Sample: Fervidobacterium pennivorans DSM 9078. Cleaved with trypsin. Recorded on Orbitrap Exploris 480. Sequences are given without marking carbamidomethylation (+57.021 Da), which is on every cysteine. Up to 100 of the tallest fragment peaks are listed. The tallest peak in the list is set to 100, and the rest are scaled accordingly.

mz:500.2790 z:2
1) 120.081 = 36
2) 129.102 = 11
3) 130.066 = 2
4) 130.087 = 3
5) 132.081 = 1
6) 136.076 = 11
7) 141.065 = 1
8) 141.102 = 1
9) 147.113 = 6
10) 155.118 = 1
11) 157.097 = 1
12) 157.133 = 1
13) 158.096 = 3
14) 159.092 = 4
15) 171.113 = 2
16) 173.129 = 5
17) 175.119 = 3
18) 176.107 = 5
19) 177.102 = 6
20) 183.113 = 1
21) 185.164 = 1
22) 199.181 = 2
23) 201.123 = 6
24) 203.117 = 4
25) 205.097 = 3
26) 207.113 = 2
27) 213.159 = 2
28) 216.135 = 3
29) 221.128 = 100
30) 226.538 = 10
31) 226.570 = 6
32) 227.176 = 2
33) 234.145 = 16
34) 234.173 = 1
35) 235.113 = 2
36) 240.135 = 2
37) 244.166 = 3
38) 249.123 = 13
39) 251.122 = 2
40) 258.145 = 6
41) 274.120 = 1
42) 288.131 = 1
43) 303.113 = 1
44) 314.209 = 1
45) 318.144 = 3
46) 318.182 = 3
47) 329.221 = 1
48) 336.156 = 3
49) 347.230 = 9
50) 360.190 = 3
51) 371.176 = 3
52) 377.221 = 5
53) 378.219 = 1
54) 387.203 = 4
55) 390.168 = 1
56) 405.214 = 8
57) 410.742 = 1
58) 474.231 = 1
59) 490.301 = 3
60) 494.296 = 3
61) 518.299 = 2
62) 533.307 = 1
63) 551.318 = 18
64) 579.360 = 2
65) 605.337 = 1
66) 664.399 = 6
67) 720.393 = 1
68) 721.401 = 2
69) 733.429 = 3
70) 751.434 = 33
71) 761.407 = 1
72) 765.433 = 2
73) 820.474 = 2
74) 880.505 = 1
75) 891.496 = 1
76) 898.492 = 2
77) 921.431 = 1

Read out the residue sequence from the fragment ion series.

Neutral precursor mass: 998.543 Da, from m/z 500.2790 at charge 2+.

In the y series, reading runs from the C-terminus and begins at water plus a proton (19.018):
y1 147.113: +128.095 = K
y2 234.145: +87.032 = S
y3 347.230: +113.085 = L/I
y4 494.296: +147.066 = F
y5 551.318: +57.022 = G
y6 664.399: +113.081 = L/I
y7 751.434: +87.035 = S
Remainder from the last y ion to MH+: 248.12 = a gap that fits F + T (order open)

b series | from N-terminus | start H+ (1.007):
b2 249.123: +248.116 = a gap that fits F + T (order open)
b3 336.156: +87.033 = S

Sequence with mass gaps: [248.116]SLGFLSK. L stands for leucine or isoleucine, which have the same mass.

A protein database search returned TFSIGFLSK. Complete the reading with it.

248.116 = TF (calculated 248.116)
Calculated mass 998.544 Da; observed 998.543 Da.

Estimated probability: 0.99
Ion assignments:
147.113 → y(1)
234.145 → y(2)
347.230 → y(3)
494.296 → y(4)
551.318 → y(5)
664.399 → y(6)
751.434 → y(7)
249.123 → b(2)
336.156 → b(3)
129.102 → y(1)-18
130.087 → y(1)-17
216.135 → y(2)-18
329.221 → y(3)-18
533.307 → y(5)-18
733.429 → y(7)-18
318.144 → b(3)-18
221.128 → a(2)
171.113 → IG internal
173.129 → SI-28 internal
177.102 → GF-28 internal
183.113 → SI-18 internal
201.123 → SI internal
205.097 → GF internal
240.135 → SIG-18 internal
258.145 → SIG internal
318.182 → IGF internal
405.214 → FSIG internal
120.081 → immonium F